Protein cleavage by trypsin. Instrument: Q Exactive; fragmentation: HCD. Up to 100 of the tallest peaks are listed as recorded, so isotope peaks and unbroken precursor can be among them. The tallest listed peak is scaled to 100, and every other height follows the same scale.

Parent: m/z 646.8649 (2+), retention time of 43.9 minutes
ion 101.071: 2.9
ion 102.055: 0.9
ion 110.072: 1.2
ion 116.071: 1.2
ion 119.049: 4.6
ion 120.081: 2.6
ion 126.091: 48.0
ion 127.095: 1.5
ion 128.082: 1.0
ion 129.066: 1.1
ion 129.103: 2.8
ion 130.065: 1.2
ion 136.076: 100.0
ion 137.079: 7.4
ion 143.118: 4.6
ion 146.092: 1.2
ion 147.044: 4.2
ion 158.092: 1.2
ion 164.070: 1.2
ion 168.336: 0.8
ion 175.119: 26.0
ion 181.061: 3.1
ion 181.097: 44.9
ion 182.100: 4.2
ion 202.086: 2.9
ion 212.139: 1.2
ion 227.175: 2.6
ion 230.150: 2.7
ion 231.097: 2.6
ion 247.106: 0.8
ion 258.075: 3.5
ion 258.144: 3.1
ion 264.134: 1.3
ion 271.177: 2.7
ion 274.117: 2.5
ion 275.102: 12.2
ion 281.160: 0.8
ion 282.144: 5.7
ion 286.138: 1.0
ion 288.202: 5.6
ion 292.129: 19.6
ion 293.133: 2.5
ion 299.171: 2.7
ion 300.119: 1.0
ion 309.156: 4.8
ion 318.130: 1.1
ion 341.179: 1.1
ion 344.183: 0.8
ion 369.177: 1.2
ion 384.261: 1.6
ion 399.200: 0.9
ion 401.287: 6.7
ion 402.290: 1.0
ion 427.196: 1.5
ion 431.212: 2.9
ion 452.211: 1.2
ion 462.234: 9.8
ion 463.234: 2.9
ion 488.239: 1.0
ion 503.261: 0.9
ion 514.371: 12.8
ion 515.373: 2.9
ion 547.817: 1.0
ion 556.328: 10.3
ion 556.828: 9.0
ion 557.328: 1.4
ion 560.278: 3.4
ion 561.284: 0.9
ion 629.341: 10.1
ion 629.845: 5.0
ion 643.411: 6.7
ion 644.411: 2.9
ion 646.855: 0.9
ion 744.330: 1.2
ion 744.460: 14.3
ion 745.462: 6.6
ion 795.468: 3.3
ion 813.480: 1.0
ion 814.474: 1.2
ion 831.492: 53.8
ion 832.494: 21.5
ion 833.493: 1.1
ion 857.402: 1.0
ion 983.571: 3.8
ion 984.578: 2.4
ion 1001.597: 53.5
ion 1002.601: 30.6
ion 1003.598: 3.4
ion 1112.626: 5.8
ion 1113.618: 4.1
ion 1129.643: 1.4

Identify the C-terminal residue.
Arginine, i.e. R.

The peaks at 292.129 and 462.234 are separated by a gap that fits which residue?
The two peaks differ by 170.105; this matches lysine (K) with acetylation, residue mass 170.106.

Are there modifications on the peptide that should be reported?
Yes. What should be reported: acetylation on K3.

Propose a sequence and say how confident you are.
1) YQK[Acetyl]STELLIR: 0.90

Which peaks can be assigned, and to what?
101.071	imm. Q
102.055	imm. E
126.091	imm. K(ac)-NH3
127.095	imm. K(ac)-NH3+i
136.076	imm. Y
137.079	imm. Y+i
143.118	imm. K(ac)
158.092	y1-NH3
175.119	y1
227.175	LL internal
230.150	K[Acetyl]S-CO internal
231.097	TE internal
258.144	K[Acetyl]S internal
264.134	a2
271.177	y2-NH3
274.117	b2-H2O
275.102	b2-NH3
288.202	y2
292.129	b2
293.133	b2+i
299.171	QK[Acetyl] internal
300.119	STE-H2O internal
318.130	STE internal
344.183	TEL internal
384.261	y3-NH3
401.287	y3
402.290	y3+i
431.212	STEL internal
462.234	b3
463.234	b3+i
503.261	b8^2
514.371	y4
515.373	y4+i
556.328	y9-H2O^2
556.828	y9-H2O^2+i
557.328	y9-H2O^2+2i
643.411	y5
644.411	y5+i
744.460	y6
745.462	y6+i
813.480	y7-H2O
831.492	y7
832.494	y7+i
833.493	y7+2i
1001.597	y8
1002.601	y8+i
1003.598	y8+2i
1112.626	y9-NH3

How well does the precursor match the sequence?
theoretical_mz=646.8641; error=+1.3 ppm.

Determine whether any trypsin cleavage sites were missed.
The peptide contains none.

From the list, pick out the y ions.
y1, y2, y3, y4, y5, y6, y7 and y8.

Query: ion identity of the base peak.
m/z 136.076 corresponds to imm. Y, i.e. the immonium ion of tyrosine.